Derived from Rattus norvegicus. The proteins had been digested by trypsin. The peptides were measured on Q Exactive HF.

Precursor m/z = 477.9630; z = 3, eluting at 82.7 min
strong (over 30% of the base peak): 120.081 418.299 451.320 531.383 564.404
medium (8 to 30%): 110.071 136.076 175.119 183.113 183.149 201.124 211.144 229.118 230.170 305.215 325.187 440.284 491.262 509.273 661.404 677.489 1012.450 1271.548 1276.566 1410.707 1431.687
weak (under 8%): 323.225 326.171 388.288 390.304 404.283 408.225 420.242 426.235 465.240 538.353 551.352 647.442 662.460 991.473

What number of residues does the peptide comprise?
10 residues.

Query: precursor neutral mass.
1430.867 Da, where the mass equals 3 times (m/z − 1.00728).

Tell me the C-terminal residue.
K, lysine.

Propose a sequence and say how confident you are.
LDPINTTLLK[+304.2071]
Est. probability: 99%

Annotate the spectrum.
201.124 a2, 229.118 b2, 305.215 cleaved tag, 325.187 internal PIN, 326.171 b3, 426.235 internal PINT, 451.320 y1, 564.404 y2, 677.489 y3

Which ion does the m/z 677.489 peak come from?
m/z: 677.489 | Ion: y3 | Description: the last 3 residues (LLK), charge 1+

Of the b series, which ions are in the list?
b2 and b3.

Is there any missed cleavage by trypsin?
No.

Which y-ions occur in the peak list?
y1, y2 and y3.